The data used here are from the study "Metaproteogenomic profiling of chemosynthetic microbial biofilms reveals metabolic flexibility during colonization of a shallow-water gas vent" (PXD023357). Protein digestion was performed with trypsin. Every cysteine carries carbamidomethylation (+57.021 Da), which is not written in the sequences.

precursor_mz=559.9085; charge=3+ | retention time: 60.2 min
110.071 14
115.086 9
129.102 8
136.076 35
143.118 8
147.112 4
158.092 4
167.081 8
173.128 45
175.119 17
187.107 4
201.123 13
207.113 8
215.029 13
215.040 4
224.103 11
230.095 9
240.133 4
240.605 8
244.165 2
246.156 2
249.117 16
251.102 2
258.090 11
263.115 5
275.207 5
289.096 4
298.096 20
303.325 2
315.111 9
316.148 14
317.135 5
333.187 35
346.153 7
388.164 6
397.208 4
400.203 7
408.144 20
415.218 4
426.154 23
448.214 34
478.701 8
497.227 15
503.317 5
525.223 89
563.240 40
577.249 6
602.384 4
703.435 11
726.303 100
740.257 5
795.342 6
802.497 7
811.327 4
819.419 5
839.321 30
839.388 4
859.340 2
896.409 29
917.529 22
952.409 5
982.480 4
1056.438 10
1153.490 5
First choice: HCQVPCGIYDDSAR
Confidence: secure
Formula: C68H104N22O24S2
Theoretical neutral mass: 1676.7035 Da
Precursor mass error: +0.1 ppm
Bond coverage: 12 of 13
Cleavage: one end was not made by the enzyme
Order not shown by the fragments: H1-C2
Fragment annotation:
* 175.119 = y1
* 246.156 = y2
* 333.187 = y3
* 448.214 = y4
* 563.240 = y5
* 726.303 = y6
* 839.388 = y7
* 896.409 = y8
* 1056.438 = y9
* 1153.490 = y10
* 577.249 = y10++
* 298.096 = b2
* 426.154 = b3
* 525.223 = b4
* 263.115 = b4++
* 839.321 = b7
* 952.409 = b8
* 158.092 = y1-NH3
* 408.144 = b3-H2O
* 497.227 = a4
* 811.327 = a7
* 230.095 = internal PC-CO
* 258.090 = internal PC
* 289.096 = internal CQ
* 315.111 = internal PCG
* 388.164 = internal CQV
* 110.071 = H immonium
* 136.076 = Y immonium